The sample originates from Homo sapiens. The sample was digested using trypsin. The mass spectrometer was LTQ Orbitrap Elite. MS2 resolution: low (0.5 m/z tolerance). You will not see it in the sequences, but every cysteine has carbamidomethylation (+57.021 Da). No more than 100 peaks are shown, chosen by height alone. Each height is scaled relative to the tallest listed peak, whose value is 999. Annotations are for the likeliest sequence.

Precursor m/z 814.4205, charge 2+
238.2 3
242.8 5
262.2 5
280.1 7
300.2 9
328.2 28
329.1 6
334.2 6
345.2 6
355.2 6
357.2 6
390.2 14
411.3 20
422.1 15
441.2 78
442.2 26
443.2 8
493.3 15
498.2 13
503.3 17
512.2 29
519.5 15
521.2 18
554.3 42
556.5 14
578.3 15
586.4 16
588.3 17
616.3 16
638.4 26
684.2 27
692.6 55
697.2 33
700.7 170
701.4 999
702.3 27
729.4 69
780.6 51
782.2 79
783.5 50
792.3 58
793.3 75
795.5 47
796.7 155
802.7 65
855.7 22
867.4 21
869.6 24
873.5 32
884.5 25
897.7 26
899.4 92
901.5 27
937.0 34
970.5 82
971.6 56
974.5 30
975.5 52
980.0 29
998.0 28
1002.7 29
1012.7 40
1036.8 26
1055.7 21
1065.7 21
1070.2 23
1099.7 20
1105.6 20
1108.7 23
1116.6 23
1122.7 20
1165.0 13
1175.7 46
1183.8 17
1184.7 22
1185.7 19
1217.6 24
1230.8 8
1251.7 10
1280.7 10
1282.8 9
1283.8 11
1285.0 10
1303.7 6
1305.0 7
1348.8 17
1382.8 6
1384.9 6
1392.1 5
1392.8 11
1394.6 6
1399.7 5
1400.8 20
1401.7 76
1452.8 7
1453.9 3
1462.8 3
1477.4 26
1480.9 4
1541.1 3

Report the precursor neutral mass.
Result 1626.826 Da; calc: (m/z − 1.00728) × 2.

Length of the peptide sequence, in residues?
A total of 13 residues.

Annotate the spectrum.
ion	m/z
y3+ +MEK[Label:2H(4)]	411.3
y4+ +T	512.2
y7+ +SNW	899.4
y8+ +L	1012.7
y9+ +Y	1175.7
y11+ +PE	1401.7
y11++	701.4
b6+	729.4
b9+ +SNW	1116.6
b10+ +T	1217.6
y6-NH3+	795.5

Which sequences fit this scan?
ILPEYLSNWTMEK[Label:2H(4)] 99%

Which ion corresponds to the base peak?
The peak at m/z 701.4 belongs to y11++, i.e. the last 11 residues (PEYLSNWTMEK), charge 2+.